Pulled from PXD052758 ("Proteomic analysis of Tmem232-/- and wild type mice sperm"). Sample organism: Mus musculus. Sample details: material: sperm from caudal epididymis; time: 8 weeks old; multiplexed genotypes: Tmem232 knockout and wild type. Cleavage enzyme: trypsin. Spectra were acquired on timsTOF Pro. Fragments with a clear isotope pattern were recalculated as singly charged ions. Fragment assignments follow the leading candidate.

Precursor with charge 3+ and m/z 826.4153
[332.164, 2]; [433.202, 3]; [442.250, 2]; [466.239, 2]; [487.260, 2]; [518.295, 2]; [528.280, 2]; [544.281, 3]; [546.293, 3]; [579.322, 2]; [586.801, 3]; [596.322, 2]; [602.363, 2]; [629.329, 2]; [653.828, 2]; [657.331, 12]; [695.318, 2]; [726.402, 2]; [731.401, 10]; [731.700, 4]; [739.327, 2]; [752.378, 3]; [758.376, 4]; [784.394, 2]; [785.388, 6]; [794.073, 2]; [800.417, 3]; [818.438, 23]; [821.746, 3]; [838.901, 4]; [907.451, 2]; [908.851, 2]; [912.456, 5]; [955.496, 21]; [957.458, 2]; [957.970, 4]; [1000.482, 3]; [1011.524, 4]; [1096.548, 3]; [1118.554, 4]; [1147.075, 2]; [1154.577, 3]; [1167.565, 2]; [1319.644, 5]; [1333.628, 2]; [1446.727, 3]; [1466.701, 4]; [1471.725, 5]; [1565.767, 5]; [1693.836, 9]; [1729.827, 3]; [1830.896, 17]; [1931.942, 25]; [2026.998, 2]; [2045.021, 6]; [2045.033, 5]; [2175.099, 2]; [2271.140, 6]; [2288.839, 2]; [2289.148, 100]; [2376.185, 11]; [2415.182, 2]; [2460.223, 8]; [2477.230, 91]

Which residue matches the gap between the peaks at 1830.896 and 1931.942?
Gap 101.046: threonine (T), residue mass 101.048.

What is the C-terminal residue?
Arginine [R].

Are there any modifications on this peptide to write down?
The answer is no.

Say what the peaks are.
602.363 = y(5), 731.401 = y(6), 818.438 = y(7), 955.496 = y(8), 1118.554 = y(9), 1319.644 = y(11), 1466.701 = y(12), 1565.767 = y(13), 1693.836 = y(14), 1830.896 = y(15), 1931.942 = y(16), 2045.021 = y(17), 1096.548 = y(18)++, 2289.148 = y(19), 2376.185 = y(20), 433.202 = b(4), 546.293 = b(5), 784.394 = b(7), 912.456 = b(8), 1011.524 = b(9), 800.417 = y(7)-H2O, 838.901 = y(14)-NH3++, 957.458 = y(16)-H2O++, 957.970 = y(16)-NH3++, 2026.998 = y(17)-H2O, 2271.140 = y(19)-H2O, 528.280 = b(5)-H2O, 629.329 = b(6)-H2O, 518.295 = a(5), 2477.230 = precursor, 466.239 = THQV internal, 596.322 = PFLTH internal

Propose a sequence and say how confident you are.
TSPFLTHQVFNSYHSETNLVR, 0.99

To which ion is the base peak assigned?
What appears at m/z 2289.148 is y(19), namely the last 19 residues (PFLTHQVFNSYHSETNLVR), charge 1+.

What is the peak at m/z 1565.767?
m/z 1565.767 = y(13); the last 13 residues (VFNSYHSETNLVR), charge 1+.

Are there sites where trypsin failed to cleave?
Zero.

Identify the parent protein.
Glycine dehydrogenase (decarboxylating), mitochondrial (Gldc, Q91W43), residues 521 to 541.